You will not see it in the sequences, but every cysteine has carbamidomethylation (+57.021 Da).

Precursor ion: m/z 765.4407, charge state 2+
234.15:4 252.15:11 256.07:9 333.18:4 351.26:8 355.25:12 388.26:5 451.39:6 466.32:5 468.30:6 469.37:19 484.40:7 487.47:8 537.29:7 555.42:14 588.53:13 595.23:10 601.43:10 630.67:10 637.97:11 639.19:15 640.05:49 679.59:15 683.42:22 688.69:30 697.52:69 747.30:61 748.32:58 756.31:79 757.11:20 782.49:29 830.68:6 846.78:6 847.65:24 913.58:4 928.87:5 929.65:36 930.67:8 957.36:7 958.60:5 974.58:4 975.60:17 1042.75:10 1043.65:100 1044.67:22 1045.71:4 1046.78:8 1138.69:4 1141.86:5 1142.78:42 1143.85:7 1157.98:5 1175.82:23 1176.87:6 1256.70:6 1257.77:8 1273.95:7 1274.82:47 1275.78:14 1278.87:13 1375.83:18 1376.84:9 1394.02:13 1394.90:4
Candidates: {"K[Label:13C(6)15N(2)]DK[Label:13C(6)15N(2)]VNFVQAEVTK[Label:13C(6)15N(2)]": 0.99}
Modified residues: a heavy SILAC label on K1, a heavy SILAC label on K3 and a heavy SILAC label on K13
Formula: C49[13C]18H112N12[15N]6O21
Calculated monoisotopic mass: 1528.8675 Da
Error: -0.5 ppm
Matched intensity: 73%
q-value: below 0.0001
Protein match: Type II NADH:quinone oxidoreductase (SAV0941, Q99VE0)
Assigned peaks: y3 (355.25), y4 (484.40), y5 (555.42), y6 (683.42), y7 (782.49), y8 (929.65), y9 (1043.65), y10 (1142.78), y11 (1278.87), y11^2 (640.05), y12 (1394.02), y12^2 (697.52), b2 (252.15), b3 (388.26), b4 (487.47), b5 (601.43), b7 (847.65), b8 (975.60), b9 (1046.78), b10 (1175.82), b10^2 (588.53), b11 (1274.82), b11^2 (637.97), b12 (1375.83), y4-H2O (466.32), b2-H2O (234.15), b4-H2O (469.37), b7-NH3 (830.68), b11-H2O (1256.70), b11-NH3 (1257.77), b12^2 or y12-H2O^2 (688.69), parent-H2O^2 (756.31), y8 13C (930.67), y9 13C (1044.67), y10 13C (1143.85), b10 13C (1176.87), b11 13C (1275.78), y12 13C (1394.90)

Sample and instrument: The sample was taken from Staphylococcus aureus subsp. aureus str. Newman. The sample: strain: Newman; material: cells; medium: chemically defined medium without methionine; treatment: methionine addition after methionine deprivation; dose: 10 mM methionine. Digested with trypsin. Low-resolution MS/MS; allow 0.5 m/z on fragment masses.